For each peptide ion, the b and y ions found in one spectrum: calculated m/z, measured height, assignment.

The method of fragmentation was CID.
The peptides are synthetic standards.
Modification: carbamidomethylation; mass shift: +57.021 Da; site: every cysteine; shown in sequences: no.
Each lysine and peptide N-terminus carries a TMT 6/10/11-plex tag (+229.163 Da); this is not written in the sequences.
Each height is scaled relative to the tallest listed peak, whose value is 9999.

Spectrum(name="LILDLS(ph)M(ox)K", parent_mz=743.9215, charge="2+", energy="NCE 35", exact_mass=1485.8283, peaks=[
    (684.449, 9999, "b4"),
    (456.338, 3501, "b2"),
    (343.254, 2900, "b1"),
    (376.276, 2600, "y1"),
    (569.422, 2500, "b3"),
    (523.311, 2199, "y2"),
    (803.394, 1700, "y4"),
    (797.533, 1500, "b5"),
    (459.714, 1400, "y5++"),
    (1031.505, 1000, "y6"),
    (918.421, 900, "y5"),
    (1144.589, 800, "y7"),
    (690.310, 700, "y3"),
    (516.256, 400, "y6++"),
    (1111.567, 400, "b7"),
    (402.200, 200, "y4++"),
    (572.798, 200, "y7++"),
    (964.532, 100, "b6")
])

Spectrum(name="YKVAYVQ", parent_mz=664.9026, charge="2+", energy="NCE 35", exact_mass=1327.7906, peaks=[
    (591.868, 9999, "b6++"),
    (542.334, 9599, "b5++"),
    (460.802, 2600, "b4++"),
    (1182.729, 700, "b6"),
    (1083.660, 600, "b5"),
    (920.597, 500, "b4"),
    (936.572, 400, "y6"),
    (750.491, 300, "b2"),
    (849.560, 300, "b3"),
    (393.234, 200, "b1"),
    (579.314, 200, "y5"),
    (246.145, 100, "y2")
])

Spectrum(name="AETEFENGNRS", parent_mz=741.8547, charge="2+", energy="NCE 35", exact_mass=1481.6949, peaks=[
    (689.333, 9999, "b10++"),
    (936.451, 8500, "b6"),
    (660.340, 7900, "b4"),
    (547.258, 7099, "y5"),
    (823.369, 4699, "y7"),
    (1053.460, 4299, "y9"),
    (430.250, 3501, "b2"),
    (807.409, 3300, "b5"),
    (1050.494, 2199, "b7"),
    (531.298, 1999, "b3"),
    (676.301, 1999, "y6"),
    (1182.502, 1999, "y10"),
    (301.207, 1700, "b1"),
    (952.412, 1000, "y8"),
    (433.215, 900, "y4"),
    (1221.558, 900, "b9"),
    (1107.516, 800, "b8"),
    (591.755, 500, "y10++"),
    (476.710, 300, "y8++"),
    (262.151, 200, "y2"),
    (376.194, 200, "y3")
])

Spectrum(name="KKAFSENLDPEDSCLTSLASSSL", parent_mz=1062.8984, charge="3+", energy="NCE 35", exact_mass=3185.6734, peaks=[
    (861.014, 9999, "b9++"),
    (1031.575, 2472, "b12++"),
    (1211.648, 2359, "b15++"),
    (1262.172, 2023, "b16++"),
    (1362.230, 1798, "b18++"),
    (1397.749, 1798, "b19++"),
    (1466.668, 1573, "y14"),
    (974.061, 1236, "b11++"),
    (803.500, 1011, "b8++"),
    (1305.688, 899, "b17++"),
    (1155.106, 787, "b14++"),
    (1721.020, 674, "b9"),
    (746.958, 449, "b7++"),
    (1075.091, 449, "b13++"),
    (1441.265, 449, "b20++"),
    (689.937, 337, "b6++"),
    (909.540, 337, "b10++"),
    (1240.573, 337, "y12"),
    (581.899, 225, "b4++"),
    (1125.546, 225, "y11"),
    (464.235, 112, "y5"),
    (577.319, 112, "y6"),
    (625.415, 112, "b5++"),
    (664.351, 112, "y7"),
    (765.399, 112, "y8"),
    (1038.514, 112, "y10"),
    (1484.781, 112, "b21++")
])

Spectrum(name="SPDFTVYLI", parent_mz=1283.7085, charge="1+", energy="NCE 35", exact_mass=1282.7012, peaks=[
    (1152.614, 9999, "b8"),
    (1039.530, 9501, "b7"),
    (876.466, 5600, "b6"),
    (529.282, 3100, "b3"),
    (777.398, 2900, "b5"),
    (676.350, 1100, "b4"),
    (967.513, 500, "y8")
])

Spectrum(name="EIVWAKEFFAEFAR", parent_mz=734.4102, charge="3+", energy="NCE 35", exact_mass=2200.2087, peaks=[
    (905.003, 9999, "b11++"),
    (865.467, 3501, "y12++"),
    (804.963, 3401, "b9++"),
    (840.482, 3401, "b10++"),
    (657.895, 3300, "b7++"),
    (978.537, 2600, "b12++"),
    (571.365, 2400, "b3"),
    (593.304, 2199, "y5"),
    (922.009, 2199, "y13++"),
    (359.213, 2099, "b1"),
    (472.297, 1999, "b2"),
    (815.933, 1999, "y11++"),
    (887.441, 1999, "y7"),
    (1014.056, 1999, "b13++"),
    (393.224, 1700, "y3"),
    (1016.484, 1200, "y8"),
    (687.374, 1000, "y9++"),
    (828.482, 900, "b5"),
    (757.445, 800, "b4"),
    (740.373, 700, "y6"),
    (444.224, 500, "y7++"),
    (722.893, 400, "y10++"),
    (522.267, 300, "y4"),
    (1373.741, 200, "y9"),
    (1444.779, 200, "y10"),
    (1630.858, 100, "y11")
])

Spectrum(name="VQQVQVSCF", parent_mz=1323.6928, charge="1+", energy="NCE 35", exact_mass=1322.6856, peaks=[
    (911.551, 9999, "b6"),
    (812.483, 9701, "b5"),
    (684.424, 4399, "b4"),
    (998.583, 4099, "b7"),
    (585.356, 3999, "b3"),
    (1158.614, 2700, "b8"),
    (457.297, 1100, "b2"),
    (867.403, 700, "y7"),
    (995.461, 300, "y8"),
    (640.276, 200, "y5")
])

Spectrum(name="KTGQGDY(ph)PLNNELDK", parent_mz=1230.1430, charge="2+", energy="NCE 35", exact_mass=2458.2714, peaks=[
    (1045.604, 9999, "b6"),
    (1171.652, 7797, "y8"),
    (1414.682, 4899, "y9"),
    (376.276, 2199, "y1"),
    (587.428, 1700, "b1"),
    (1042.509, 1700, "b14++"),
    (873.556, 1600, "b4"),
    (1288.634, 1500, "b7"),
    (847.472, 1000, "y5"),
    (961.515, 1000, "y6"),
    (1586.730, 800, "y11"),
    (1855.899, 800, "b12"),
    (604.387, 600, "y3"),
    (688.476, 600, "b2"),
    (1074.599, 600, "y7"),
    (1872.858, 600, "y14"),
    (733.429, 500, "y4"),
    (745.497, 500, "b3"),
    (930.577, 500, "b5"),
    (1612.814, 500, "b10"),
    (491.303, 400, "y2"),
    (1498.771, 400, "b9"),
    (1771.810, 400, "y13"),
    (1968.983, 400, "b13"),
    (928.453, 300, "b12++"),
    (1529.709, 300, "y10"),
    (1726.857, 300, "b11"),
    (586.330, 200, "y8++"),
    (863.932, 200, "b11++"),
    (984.995, 200, "b13++"),
    (749.889, 100, "b9++"),
    (806.910, 100, "b10++"),
    (886.409, 100, "y13++"),
    (936.933, 100, "y14++")
])

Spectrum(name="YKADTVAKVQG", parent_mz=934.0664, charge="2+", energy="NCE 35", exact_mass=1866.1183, peaks=[
    (782.987, 9999, "b8++"),
    (896.550, 6899, "b10++"),
    (832.521, 6699, "b9++"),
    (750.491, 1700, "b2"),
    (731.461, 1600, "y5"),
    (660.424, 1100, "y4"),
    (1117.641, 1100, "y9"),
    (737.953, 1000, "y10++"),
    (821.529, 1000, "b3"),
    (936.555, 1000, "b4"),
    (1136.672, 1000, "b6"),
    (1207.709, 1000, "b7"),
    (1046.604, 800, "y8"),
    (830.530, 700, "y6"),
    (1037.603, 600, "b5"),
    (1474.899, 400, "y10"),
    (393.234, 300, "b1"),
    (568.839, 200, "b6++"),
    (604.358, 100, "b7++")
])

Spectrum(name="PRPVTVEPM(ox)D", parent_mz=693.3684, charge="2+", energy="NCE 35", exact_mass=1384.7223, peaks=[
    (1008.604, 9999, "b7"),
    (626.850, 4199, "b9++"),
    (378.133, 3899, "y3"),
    (504.806, 3601, "b7++"),
    (553.332, 2300, "b8++"),
    (879.561, 1500, "b6"),
    (281.080, 600, "y2"),
    (440.284, 400, "b6++"),
    (483.324, 400, "b2"),
    (606.244, 300, "y5"),
    (780.493, 300, "b5"),
    (390.750, 200, "b5++"),
    (507.176, 200, "y4"),
    (530.261, 200, "y9++"),
    (580.377, 200, "b3"),
    (903.413, 200, "y8")
])

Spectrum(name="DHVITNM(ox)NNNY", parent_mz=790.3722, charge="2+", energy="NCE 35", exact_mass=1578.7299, peaks=[
    (699.835, 9999, "b10++"),
    (694.409, 9901, "b4"),
    (642.814, 7001, "b9++"),
    (581.324, 3999, "b3"),
    (886.336, 2600, "y7"),
    (671.245, 1999, "y5"),
    (909.499, 1899, "b6"),
    (999.420, 1600, "y8"),
    (482.256, 1000, "b2"),
    (585.792, 1000, "b8++"),
    (1056.535, 1000, "b7"),
    (345.197, 900, "b1"),
    (528.771, 800, "b7++"),
    (1170.578, 600, "b8"),
    (524.210, 400, "y4"),
    (795.456, 400, "b5"),
    (455.253, 300, "b6++"),
    (1235.547, 300, "y10"),
    (618.277, 200, "y10++"),
    (1098.488, 200, "y9"),
    (1284.620, 200, "b9"),
    (410.167, 100, "y3")
])

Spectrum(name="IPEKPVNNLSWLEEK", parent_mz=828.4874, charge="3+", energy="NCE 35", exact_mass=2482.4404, peaks=[
    (1071.104, 9999, "y14++"),
    (775.969, 1999, "b10++"),
    (343.254, 1800, "b1"),
    (732.453, 1800, "b9++"),
    (1020.556, 1600, "y6"),
    (747.445, 1400, "y4"),
    (376.276, 1300, "y1"),
    (634.361, 1300, "y3"),
    (869.009, 1300, "b11++"),
    (933.524, 1100, "y5"),
    (925.551, 1000, "b12++"),
    (675.911, 900, "b8++"),
    (958.056, 800, "y12++"),
    (990.072, 800, "b13++"),
    (505.318, 700, "y2"),
    (779.427, 700, "y11++"),
    (1054.593, 600, "b14++"),
    (463.807, 500, "b4++"),
    (1557.847, 500, "y11"),
    (561.868, 400, "b6++"),
    (569.350, 400, "b3"),
    (618.889, 400, "b7++"),
    (1022.578, 300, "y13++"),
    (1122.729, 300, "b6"),
    (1133.640, 300, "y7"),
    (926.608, 200, "b4"),
    (1247.683, 200, "y8"),
    (1361.726, 200, "y9"),
    (317.684, 100, "y3++"),
    (512.334, 100, "b5++"),
    (681.367, 100, "y9++"),
    (730.901, 100, "y10++"),
    (1023.660, 100, "b5")
])

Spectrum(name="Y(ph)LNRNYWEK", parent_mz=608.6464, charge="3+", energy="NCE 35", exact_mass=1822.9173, peaks=[
    (691.398, 9999, "y3"),
    (505.318, 9599, "y2"),
    (567.271, 8300, "b6++"),
    (376.276, 8100, "y1"),
    (428.718, 8100, "b4++"),
    (724.832, 7099, "b8++"),
    (854.461, 5400, "y4"),
    (562.806, 3999, "y6++"),
    (968.504, 3899, "y5"),
    (485.739, 3798, "b5++"),
    (700.327, 3501, "b3"),
    (660.310, 3000, "b7++"),
    (586.284, 2199, "b2"),
    (473.200, 1999, "b1"),
    (676.370, 1500, "y8++"),
    (856.428, 1000, "b4"),
    (427.734, 700, "y4++"),
    (970.471, 600, "b5"),
    (619.828, 500, "y7++"),
    (188.642, 400, "y1++"),
    (346.202, 400, "y3++"),
    (484.756, 200, "y5++"),
    (1133.534, 200, "b6"),
    (253.163, 100, "y2++"),
    (1448.656, 100, "b8")
])